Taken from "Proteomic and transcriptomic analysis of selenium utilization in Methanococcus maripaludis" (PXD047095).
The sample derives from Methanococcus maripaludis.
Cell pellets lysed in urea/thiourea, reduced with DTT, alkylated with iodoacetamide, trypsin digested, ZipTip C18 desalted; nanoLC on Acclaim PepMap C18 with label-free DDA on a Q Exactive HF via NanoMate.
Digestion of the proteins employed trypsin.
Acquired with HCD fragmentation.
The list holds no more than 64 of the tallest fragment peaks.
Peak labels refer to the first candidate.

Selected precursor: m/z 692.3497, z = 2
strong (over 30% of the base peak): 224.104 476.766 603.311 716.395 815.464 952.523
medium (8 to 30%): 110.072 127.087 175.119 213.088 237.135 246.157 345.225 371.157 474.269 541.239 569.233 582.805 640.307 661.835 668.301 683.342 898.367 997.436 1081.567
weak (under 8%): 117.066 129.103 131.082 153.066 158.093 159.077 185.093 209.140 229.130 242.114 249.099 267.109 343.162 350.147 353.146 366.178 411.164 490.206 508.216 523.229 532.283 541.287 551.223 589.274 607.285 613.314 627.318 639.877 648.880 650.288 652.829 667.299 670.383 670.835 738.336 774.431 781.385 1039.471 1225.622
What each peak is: no ion series assigned
Ranking: not identified
Measured neutral mass: 1382.685 Da